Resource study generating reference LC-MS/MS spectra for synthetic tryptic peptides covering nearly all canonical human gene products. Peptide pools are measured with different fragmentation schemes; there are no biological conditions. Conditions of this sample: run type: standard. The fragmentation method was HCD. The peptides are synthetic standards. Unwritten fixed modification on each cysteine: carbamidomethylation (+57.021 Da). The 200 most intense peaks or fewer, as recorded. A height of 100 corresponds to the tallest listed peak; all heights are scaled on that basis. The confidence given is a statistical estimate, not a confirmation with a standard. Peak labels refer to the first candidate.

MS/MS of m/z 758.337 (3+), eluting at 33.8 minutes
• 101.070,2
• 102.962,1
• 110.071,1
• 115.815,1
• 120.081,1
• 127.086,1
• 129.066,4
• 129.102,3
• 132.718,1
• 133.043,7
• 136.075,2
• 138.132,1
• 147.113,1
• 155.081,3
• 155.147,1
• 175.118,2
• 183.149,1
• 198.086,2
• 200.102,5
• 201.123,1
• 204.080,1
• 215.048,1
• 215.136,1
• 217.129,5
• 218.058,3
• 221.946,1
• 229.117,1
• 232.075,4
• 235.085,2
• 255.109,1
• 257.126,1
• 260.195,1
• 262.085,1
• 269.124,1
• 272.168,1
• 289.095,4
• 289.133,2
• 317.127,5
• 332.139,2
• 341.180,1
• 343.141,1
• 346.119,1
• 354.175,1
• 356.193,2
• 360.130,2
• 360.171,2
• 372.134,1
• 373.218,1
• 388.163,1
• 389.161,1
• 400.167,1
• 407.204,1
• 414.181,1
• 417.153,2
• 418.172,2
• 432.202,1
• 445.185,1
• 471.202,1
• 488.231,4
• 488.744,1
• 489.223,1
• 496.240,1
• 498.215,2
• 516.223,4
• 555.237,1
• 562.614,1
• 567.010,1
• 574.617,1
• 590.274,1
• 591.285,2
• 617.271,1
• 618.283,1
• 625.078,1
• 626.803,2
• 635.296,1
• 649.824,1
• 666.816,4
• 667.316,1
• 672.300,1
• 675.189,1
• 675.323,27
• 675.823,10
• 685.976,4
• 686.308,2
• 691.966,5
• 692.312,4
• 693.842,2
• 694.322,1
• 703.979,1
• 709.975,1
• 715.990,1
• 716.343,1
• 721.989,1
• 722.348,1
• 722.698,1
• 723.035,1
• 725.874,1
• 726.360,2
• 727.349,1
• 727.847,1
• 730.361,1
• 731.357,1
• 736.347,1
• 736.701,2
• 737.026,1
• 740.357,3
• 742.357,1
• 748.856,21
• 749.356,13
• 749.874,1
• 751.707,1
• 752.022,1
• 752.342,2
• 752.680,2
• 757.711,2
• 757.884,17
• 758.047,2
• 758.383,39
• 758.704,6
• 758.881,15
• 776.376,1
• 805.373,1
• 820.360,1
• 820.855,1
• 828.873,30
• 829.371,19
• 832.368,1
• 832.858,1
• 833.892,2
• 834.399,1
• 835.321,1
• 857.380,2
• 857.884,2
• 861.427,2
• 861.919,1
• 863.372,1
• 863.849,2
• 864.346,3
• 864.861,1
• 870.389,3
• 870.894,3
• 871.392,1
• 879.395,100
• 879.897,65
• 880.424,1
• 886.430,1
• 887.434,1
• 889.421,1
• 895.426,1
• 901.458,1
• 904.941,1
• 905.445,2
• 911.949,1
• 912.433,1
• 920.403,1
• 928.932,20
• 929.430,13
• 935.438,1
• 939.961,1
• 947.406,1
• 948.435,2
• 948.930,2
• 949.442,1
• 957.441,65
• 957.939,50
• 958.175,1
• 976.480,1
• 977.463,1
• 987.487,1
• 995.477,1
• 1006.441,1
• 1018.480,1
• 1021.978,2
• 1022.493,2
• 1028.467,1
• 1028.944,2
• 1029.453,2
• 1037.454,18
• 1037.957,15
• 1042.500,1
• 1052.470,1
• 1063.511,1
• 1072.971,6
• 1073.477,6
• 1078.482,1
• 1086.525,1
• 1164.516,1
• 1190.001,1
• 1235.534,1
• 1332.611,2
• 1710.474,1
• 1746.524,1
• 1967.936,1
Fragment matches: {"175.118": "y1 +R", "591.285": "y10(2+)", "626.803": "y11(2+) +A", "675.323": "y12(2+) +P", "748.856": "y13(2+) +F", "828.873": "y14(2+) +C", "879.395": "y15(2+) +T", "928.932": "y16(2+) +V", "957.441": "y17(2+) +G", "1037.454": "y18(2+) +C", "1072.971": "y19(2+) +A", "129.066": "b2 +GA", "200.102": "b3 +A", "360.130": "b4 +C", "417.153": "b5 +G", "516.223": "b6 +V", "617.271": "b7 +T", "1006.441": "b19(2+)", "1164.516": "y10-17", "618.283": "y11-17(2+)", "1332.611": "y12-17", "666.816": "y12-17(2+)", "820.360": "y14-17(2+)", "870.389": "y15-18(2+)", "948.435": "y17-18(2+)", "1028.944": "y18-17(2+)", "498.215": "b6-18", "101.070": "a2", "332.139": "a4", "389.161": "a5", "488.231": "a6", "752.342": "precursor-18(3+)", "201.123": "int VT", "204.080": "int AC-28", "215.136": "int LT", "218.058": "int CG", "232.075": "int AC", "262.085": "int TC", "289.095": "int ACG", "317.127": "int CGV", "388.163": "int ACGV", "418.172": "int CGVT", "120.081": "immonium F", "133.043": "immonium C(cam)", "667.316": "y12-17(2+) isotope", "675.823": "y12(2+) isotope", "749.356": "y13(2+) isotope", "752.680": "precursor-18(3+) isotope", "820.855": "y14-17(2+) isotope", "829.371": "y14(2+) isotope", "870.894": "y15-18(2+) isotope", "871.392": "y15-18(2+) 2nd isotope", "879.897": "y15(2+) isotope", "929.430": "y16(2+) isotope", "948.930": "y17-18(2+) isotope", "957.939": "y17(2+) isotope", "1029.453": "y18-17(2+) isotope", "1037.957": "y18(2+) isotope", "1073.477": "y19(2+) isotope"}
First choice: GAACGVTCFPAGTCACLTRSR
Match confidence: very high
PTMs: only the fixed ones | Elemental formula: C90H149N31O30S4 | Bond coverage: 12 of 20 | Measured neutral mass: 2271.989 Da